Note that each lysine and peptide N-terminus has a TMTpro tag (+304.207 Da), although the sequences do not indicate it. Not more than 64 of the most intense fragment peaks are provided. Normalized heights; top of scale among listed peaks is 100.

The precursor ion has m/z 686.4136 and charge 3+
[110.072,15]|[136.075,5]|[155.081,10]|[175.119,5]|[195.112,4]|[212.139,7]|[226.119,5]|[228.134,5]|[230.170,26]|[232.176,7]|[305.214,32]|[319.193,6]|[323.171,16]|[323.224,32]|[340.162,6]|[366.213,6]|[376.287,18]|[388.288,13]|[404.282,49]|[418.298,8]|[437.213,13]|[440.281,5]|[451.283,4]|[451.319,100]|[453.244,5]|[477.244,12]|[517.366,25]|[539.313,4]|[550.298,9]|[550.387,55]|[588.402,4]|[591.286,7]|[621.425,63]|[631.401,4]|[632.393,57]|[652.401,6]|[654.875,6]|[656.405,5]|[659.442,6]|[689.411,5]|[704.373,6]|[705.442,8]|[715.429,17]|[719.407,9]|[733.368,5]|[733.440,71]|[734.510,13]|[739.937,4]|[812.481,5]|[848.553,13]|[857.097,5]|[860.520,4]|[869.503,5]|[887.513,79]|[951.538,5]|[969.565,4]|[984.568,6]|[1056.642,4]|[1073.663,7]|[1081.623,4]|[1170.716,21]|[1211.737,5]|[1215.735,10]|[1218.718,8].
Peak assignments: y1 451.319 | y2 550.387 | y3 621.425 | y4 734.510 | y5 848.553 | y7 1073.663 | y8 1170.716 | b1 404.282 | b2 517.366 | b3 632.393 | b4 733.440 | b6 887.513 | b7 984.568 | b8 1081.623 | y7-NH3 1056.642 | b4-H2O 715.429 | b5-H2O 812.481 | b6-H2O 869.503 | a1 376.287 | a4 705.442 | int PG 155.081 | int PP 195.112 | int PQ 226.119 | int NL 228.134 | int PPQ 323.171 | int PQN 340.162 | int PPQN 437.213 | int PQNL 453.244 | int PGPPQ 477.244 | int PPQNL 550.298 | int PGPPQN 591.286 | cleaved tag 305.214
Possible sequences:
  VLDTPGPPQNLAVK, 99%
Modified residues: only the fixed ones | Theoretical neutral mass: 2056.2178 Da | Precursor error: +0.6 ppm | Cleavages seen: 12 of 13 | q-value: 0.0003 | Taxon: Mus musculus | Neutral mass: 2056.219 Da | Residues the ladder does not order: P5-G6

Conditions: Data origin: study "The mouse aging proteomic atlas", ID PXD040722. The material is from Mus musculus. Sample conditions: strain: C57BL/6J; genotype: wild type; mixed in run: ages 6, 15, 24 and 30 months. The proteins had been digested by trypsin. The measurements were made on Orbitrap Fusion Lumos.